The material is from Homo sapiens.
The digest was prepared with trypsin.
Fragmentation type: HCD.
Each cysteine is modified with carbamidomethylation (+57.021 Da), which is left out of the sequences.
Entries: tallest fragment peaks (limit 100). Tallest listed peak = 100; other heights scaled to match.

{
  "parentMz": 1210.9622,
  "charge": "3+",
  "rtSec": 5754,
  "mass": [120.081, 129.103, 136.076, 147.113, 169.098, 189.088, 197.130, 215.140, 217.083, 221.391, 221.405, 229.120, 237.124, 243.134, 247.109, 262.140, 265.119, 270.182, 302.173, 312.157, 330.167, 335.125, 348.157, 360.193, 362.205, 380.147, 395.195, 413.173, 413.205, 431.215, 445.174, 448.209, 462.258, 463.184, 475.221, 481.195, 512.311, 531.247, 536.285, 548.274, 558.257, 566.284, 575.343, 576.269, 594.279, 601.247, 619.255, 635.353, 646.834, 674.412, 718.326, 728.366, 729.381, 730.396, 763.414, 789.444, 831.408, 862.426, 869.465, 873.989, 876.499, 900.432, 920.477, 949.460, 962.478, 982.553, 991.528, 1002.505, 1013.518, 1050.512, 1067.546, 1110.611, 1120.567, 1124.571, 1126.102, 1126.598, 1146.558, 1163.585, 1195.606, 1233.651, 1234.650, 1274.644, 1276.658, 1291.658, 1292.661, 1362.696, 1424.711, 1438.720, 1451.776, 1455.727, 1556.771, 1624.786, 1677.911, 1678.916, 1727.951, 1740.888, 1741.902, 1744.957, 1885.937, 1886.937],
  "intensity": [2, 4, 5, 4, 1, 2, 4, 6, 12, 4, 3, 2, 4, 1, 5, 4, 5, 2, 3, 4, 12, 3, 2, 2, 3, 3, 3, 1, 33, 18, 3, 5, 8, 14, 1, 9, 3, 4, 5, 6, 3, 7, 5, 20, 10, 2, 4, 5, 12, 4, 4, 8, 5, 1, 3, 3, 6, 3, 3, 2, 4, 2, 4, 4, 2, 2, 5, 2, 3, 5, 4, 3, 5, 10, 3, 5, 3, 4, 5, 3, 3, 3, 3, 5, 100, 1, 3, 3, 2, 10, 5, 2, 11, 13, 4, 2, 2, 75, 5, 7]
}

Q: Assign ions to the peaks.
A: y1 +K (147.113), y2 +D (262.140), y4 +SI (462.258), y5 +I (575.343), y6 +V (674.412), y7 +D (789.444), y8 +M (920.477), y9 +F (1067.546), y10 +G (1124.571), y11 +A (1195.606), y12 +P (1292.661), y12 2+ (646.834), y13 +Y (1455.727), y13 2+ (728.366), y14 +T (1556.771), y17 +TDI (1885.937), b11 (1362.696), y1-H2O (129.103), y9-NH3 (1050.512), y12-H2O (1274.644), y20-H2O 2+ (1126.102), y20-NH3 2+ (1126.598), b14-H2O (1727.951), int TDI-H2O (312.157), int TDI (330.167), int TDIT (431.215), int PAGFMD (619.255), imm F (120.081), imm Y (136.076), y17 M+1 (1886.937)

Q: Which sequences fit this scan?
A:
#1 ICMQRFIKIDGKVRTDITYPAGFMDVISIDK - 99%